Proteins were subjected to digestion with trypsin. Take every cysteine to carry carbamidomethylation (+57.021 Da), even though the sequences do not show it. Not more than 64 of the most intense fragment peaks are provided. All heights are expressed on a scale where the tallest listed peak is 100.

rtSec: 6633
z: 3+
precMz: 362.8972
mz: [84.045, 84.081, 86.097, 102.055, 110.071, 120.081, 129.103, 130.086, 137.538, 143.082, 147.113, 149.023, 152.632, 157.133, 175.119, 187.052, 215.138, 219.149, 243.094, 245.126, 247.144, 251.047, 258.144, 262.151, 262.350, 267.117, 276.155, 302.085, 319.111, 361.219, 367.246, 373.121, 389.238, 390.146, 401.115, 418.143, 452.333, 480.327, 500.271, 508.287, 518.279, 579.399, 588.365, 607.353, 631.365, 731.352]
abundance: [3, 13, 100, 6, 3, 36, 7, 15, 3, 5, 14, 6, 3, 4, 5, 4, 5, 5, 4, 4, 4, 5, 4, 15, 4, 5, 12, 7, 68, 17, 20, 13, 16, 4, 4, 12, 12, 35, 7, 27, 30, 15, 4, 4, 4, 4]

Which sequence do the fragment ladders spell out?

The neutral mass is 1085.670 Da for the 3+ precursor at m/z 362.8972.

In the y series, reading runs from the C-terminus and begins at water plus a proton (19.018):
y1 175.119: +156.101 = R
y2 262.151: +87.032 = S
y3 361.219: +99.068 = V
y4 508.287: +147.068 = F
y5 607.353: +99.066 = V
From the last y ion to the whole peptide (MH+): 479.32 = a gap that this step does not resolve

b series, reading in from the N-terminus, initial value a proton (1.007):
b ion 367.246: +366.239 = a gap that this step does not resolve
b ion 480.327: +113.081 = L/I
b ion 579.399: +99.072 = V

These steps get as far as <gap 366.239>LVFVSR, leaving the gaps open. Each L may be isoleucine.

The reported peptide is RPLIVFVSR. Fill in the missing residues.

366.239 = RPL (calculated 366.238)
Its calculated mass is 1085.671 Da, and the precursor gives 1085.670.

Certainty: 0.99
Peaks accounted for: 86.097: imm L/I, 120.081: imm F, 175.119: y1, 219.149: int(VF-CO), 245.126: y2-NH3, 247.144: int(VF), 262.151: y2, 361.219: y3, 367.246: b3, 452.333: a4, 480.327: b4, 508.287: y4, 579.399: b5, 607.353: y5